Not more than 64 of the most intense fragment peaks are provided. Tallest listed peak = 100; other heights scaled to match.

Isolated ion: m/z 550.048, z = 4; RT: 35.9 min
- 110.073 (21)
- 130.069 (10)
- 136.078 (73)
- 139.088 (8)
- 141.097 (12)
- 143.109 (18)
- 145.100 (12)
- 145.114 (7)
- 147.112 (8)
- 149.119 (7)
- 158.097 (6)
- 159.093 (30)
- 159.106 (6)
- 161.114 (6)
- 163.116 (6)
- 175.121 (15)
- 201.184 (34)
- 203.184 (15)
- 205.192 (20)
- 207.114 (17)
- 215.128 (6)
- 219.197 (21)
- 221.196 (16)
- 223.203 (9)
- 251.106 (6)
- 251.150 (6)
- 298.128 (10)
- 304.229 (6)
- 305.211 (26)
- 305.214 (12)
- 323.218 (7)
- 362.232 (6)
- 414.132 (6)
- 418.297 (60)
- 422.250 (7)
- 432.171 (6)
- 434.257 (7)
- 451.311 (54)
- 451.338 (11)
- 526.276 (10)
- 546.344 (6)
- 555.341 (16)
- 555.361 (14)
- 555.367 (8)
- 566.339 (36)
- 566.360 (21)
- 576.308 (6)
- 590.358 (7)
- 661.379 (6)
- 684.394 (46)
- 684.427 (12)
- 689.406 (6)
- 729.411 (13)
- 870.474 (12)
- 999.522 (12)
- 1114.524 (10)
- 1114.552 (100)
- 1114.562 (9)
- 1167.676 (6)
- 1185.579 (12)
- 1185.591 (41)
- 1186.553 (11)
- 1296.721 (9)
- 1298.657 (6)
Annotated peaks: 1114.552 [b(6)+], 136.078 [imm(Y)], 418.297 [b(1)+], 451.311 [y(1)+], 684.394 [b(3)+], 566.339 [y(2)+], 159.093 [imm(W)], 305.211 [whole tag], 110.073 [imm(H)], 555.361 [b(2)+], 729.411 [y(3)+], 999.522 [b(5)+], 870.474 [b(4)+], 1185.579 [b(7)+], 1298.657 [b(8)+]
Peptide: [+304.2054]-LHEWEDALVAYDK[+304.2054] - very strong
Modified residues: an iTRAQ 8-plex tag on the N-terminus and an iTRAQ 8-plex tag on K13
Formula: C87[13C]14H153N23[15N]2O29
Calculated monoisotopic mass: 2196.1676 Da
Share of listed intensity explained: 49%
Bond coverage: 11 of 12
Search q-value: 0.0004
Source protein: Serine/threonine-protein kinase mTOR (MTOR, A0ABI8AKT5)
Organism: Felis catus
Measured neutral mass: 2196.163 Da
Order taken from the database: V9-A10

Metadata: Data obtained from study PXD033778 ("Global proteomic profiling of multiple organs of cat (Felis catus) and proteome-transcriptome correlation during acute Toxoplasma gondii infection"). organism=Felis catus. Experimental condition: time: 7 days post-infection. Proteolysis was carried out with trypsin. Acquired on TripleTOF 5600.